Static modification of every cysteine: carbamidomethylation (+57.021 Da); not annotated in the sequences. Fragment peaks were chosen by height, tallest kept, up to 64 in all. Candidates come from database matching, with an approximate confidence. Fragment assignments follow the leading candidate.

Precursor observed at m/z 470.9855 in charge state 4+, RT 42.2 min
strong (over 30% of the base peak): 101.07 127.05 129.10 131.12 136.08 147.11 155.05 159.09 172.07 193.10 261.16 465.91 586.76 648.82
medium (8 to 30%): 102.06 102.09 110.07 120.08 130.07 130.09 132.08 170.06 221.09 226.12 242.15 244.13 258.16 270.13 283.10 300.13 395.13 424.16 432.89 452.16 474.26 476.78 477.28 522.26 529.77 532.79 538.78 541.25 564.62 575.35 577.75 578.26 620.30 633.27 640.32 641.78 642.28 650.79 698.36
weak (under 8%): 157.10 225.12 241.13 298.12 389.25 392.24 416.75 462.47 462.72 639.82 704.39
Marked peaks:
  147.11 y1
  261.16 y2
  389.25 y3
  575.35 y5
  704.39 y6
  416.75 y7^2
  474.26 y8^2
  538.78 y9^2
  648.82 y11^2
  432.89 y11^3
  698.36 y12^2
  465.91 y12^3
  172.07 b2
  300.13 b3
  129.10 y1-18
  130.09 y1-17
  244.13 y2-17
  529.77 y9-18^2
  639.82 y11-18^2
  640.32 y11-17^2
  155.05 b2-17
  283.10 b3-17
  157.10 int. VG
  193.10 int. GY-28
  221.09 int. GY
  101.07 imm(Q)
  102.06 imm(E)
  136.08 imm(Y)
  159.09 imm(W)
Candidate sequences:
* GNQWVGYEDKESVKNK: very high, 99%
Mods: none; Monoisotopic mass: 1879.9064 Da; Precursor error: +3.4 ppm; Matched intensity: 60%; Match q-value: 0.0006; Species: Mus musculus; Measured neutral mass: 1879.913 Da; Residues whose order the peaks leave open: G1-N2, G6-Y7, S12-V13

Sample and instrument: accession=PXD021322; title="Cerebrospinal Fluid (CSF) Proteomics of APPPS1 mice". Sample source (organism): Mus musculus. 5 µL CSF denatured in urea/thiourea, reduced with DTT, alkylated with IAA, digested with LysC and trypsin, desalted on C18 StageTips; label-free 270 min nanoLC on 50 cm PepMap C18, Q Exactive top-10 DDA, two technical replicates. The sample: material: cerebrospinal fluid; time: adult. Peptides were generated by digestion with trypsin. Acquisition details: instrument Q Exactive, fragmentation HCD.